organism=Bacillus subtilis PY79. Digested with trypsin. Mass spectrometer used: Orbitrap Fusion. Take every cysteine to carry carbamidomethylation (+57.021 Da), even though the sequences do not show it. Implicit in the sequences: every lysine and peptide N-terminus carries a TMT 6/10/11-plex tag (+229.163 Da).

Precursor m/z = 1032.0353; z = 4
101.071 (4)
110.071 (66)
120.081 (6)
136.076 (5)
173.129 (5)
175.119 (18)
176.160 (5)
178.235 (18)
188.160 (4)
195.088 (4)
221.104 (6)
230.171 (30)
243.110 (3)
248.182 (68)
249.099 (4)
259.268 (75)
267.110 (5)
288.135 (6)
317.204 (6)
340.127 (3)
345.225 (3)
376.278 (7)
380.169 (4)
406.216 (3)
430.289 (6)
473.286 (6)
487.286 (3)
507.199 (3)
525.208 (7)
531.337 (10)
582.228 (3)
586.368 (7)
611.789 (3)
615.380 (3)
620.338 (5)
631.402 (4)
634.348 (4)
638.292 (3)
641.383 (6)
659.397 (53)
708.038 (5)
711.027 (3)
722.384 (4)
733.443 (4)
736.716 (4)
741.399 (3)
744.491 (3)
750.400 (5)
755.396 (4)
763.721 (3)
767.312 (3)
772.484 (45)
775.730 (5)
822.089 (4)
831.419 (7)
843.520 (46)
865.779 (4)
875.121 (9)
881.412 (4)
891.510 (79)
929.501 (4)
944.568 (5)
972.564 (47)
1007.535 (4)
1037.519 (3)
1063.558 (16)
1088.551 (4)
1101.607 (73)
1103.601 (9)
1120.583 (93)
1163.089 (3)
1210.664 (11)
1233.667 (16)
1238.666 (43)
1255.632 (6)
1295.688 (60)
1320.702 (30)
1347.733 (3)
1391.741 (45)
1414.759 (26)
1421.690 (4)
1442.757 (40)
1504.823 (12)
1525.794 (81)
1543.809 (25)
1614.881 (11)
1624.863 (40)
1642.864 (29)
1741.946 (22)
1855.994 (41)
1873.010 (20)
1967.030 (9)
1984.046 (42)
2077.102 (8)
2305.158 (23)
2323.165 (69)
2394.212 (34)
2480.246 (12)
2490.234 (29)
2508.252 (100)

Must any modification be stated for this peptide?
The answer is no.

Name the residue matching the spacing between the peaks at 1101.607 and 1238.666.
gap=137.059; residue=histidine (H); residue mass=137.059

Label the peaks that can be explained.
175.12 -> y1 +R, 345.23 -> y3 +AV, 473.29 -> y4 +Q, 586.37 -> y5 +L, 733.44 -> y6 +F, 891.51 -> y8 +GT, 1063.56 -> y10 +GD, 1120.58 -> y11 +G, 1233.67 -> y12 +I, 1320.70 -> y13 +S, 1391.74 -> y14 +A, 1504.82 -> y15 +I, 317.20 -> b1 +S, 430.29 -> b2 +L, 531.34 -> b3 +T, 659.40 -> b4 +Q, 772.48 -> b5 +L, 843.52 -> b6 +A, 972.56 -> b7 +E, 1101.61 -> b8 +E, 1238.67 -> b9 +H, 1295.69 -> b10 +G, 1442.76 -> b11 +F, 1543.81 -> b12 +T, 1642.86 -> b13 +V, 1741.95 -> b14 +V, 1855.99 -> b15 +N, 1984.05 -> b16 +Q, 736.72 -> b18 3+ +HS, 2323.17 -> b19 +D, 2394.21 -> b20 +A, 2508.25 -> b21 +N, 641.38 -> b4-H2O, 1525.79 -> b12-H2O, 1624.86 -> b13-H2O, 1967.03 -> b16-NH3, 2305.16 -> b19-H2O, 2490.23 -> b21-H2O, 631.40 -> a4, 744.49 -> a5, 944.57 -> a7, 1210.66 -> a9, 1414.76 -> a11, 1614.88 -> a13, 2480.25 -> a21, 195.09 -> internal HG, 243.11 -> internal NQ, 249.10 -> internal EH-H2O, 267.11 -> internal EH, 340.13 -> internal HSD, 380.17 -> internal NQH, 101.07 -> imm. Q, 110.07 -> imm. H, 120.08 -> imm. F, 230.17 -> tag ion

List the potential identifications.
SLTQLAEEHGFTVVNQHSDANIIASIGGDGTFLQAVR, near certain

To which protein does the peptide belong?
NAD kinase 2 (nadK2, O34934), residues 24 to 60.

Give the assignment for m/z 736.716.
The peak at m/z 736.716 is b18 3+: the first 18 residues (SLTQLAEEHGFTVVNQHS), charge 3+.